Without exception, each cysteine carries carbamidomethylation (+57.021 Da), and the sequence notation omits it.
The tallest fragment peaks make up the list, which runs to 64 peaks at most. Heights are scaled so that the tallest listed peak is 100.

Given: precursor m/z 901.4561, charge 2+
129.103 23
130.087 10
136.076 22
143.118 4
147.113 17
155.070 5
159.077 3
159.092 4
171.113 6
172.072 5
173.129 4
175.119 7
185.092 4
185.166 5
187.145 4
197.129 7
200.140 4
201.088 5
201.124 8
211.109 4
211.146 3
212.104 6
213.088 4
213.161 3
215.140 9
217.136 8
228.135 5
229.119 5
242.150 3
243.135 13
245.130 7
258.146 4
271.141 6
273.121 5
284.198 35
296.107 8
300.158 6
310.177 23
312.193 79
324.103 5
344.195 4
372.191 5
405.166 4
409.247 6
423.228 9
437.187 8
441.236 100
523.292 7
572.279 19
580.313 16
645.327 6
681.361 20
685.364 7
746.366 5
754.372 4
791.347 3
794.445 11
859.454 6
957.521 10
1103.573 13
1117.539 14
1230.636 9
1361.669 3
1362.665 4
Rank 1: [Formyl]-LGLEMICYLTGNVYK [0.75] / anything else [0.25]
Observed mass: 1800.898 Da
Ions assigned:
147.113: y(1)
310.177: y(2)
409.247: y(3)
523.292: y(4)
580.313: y(5)
681.361: y(6)
794.445: y(7)
957.521: y(8)
1117.539: y(9)
1230.636: y(10)
1361.669: y(11)
312.193: b(3)
441.236: b(4)
572.279: b(5)
685.364: b(6)
129.103: y(1)-H2O
130.087: y(1)-NH3
423.228: b(4)-H2O
171.113: a(2)
284.198: a(3)
159.077: internal TG
172.072: internal GN
187.145: internal LT-CO
197.129: internal LT-H2O
215.140: internal LT
243.135: internal LE
271.141: internal GNV
273.121: internal TGN
296.107: internal CY-CO
300.158: internal GLE
324.103: internal CY
372.191: internal TGNV
405.166: internal MIC
437.187: internal ICY
136.076: imm(Y)
1362.665: y(11) M+1

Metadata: The study covers Candidatus Kuenenia stuttgartensis and Candidatus Brocadia sapporoensis. Conditions of this sample: material: enrichment culture biomass. Digest: trypsin. Mass spectrometer Q Exactive, fragmentation HCD.